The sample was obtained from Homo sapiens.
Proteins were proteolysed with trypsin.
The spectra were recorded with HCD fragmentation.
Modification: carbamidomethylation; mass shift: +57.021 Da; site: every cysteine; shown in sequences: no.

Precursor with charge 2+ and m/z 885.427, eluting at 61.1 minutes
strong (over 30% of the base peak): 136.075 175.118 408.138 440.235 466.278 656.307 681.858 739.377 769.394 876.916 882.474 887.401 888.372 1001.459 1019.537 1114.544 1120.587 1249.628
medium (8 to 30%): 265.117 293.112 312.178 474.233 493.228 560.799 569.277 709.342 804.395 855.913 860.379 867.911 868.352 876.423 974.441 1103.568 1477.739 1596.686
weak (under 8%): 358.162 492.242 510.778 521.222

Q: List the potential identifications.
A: YEDLETHLLSEQHR
Probability: 0.99

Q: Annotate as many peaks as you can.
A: 175.118 (y1+); 312.178 (y2+); 440.235 (y3+); 569.277 (y4+); 656.307 (y5+); 769.394 (y6+); 882.474 (y7+); 1019.537 (y8+); 1120.587 (y9+); 560.799 (y9++); 1249.628 (y10+); 681.858 (y11++); 1477.739 (y12+); 739.377 (y12++); 293.112 (b2+); 408.138 (b3+); 521.222 (b4+); 888.372 (b7+); 1001.459 (b8+); 1114.544 (b9+); 1103.568 (y9-NH3+); 265.117 (a2+); 493.228 (a4+); 860.379 (a7+); 876.423 (parent-H2O++); 876.916 (parent-NH3++); 358.162 (internal EDL); 136.075 (imm Y)

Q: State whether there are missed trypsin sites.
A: No missed cleavages.

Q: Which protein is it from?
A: Protein DBF4 homolog A (DBF4, Q9UBU7), residues 303 to 316.

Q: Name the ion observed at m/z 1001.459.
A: Ion b8+ is the peak at m/z 1001.459: the first 8 residues (YEDLETHL), charge 1+.

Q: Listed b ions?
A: b2, b3, b4, b7, b8 and b9.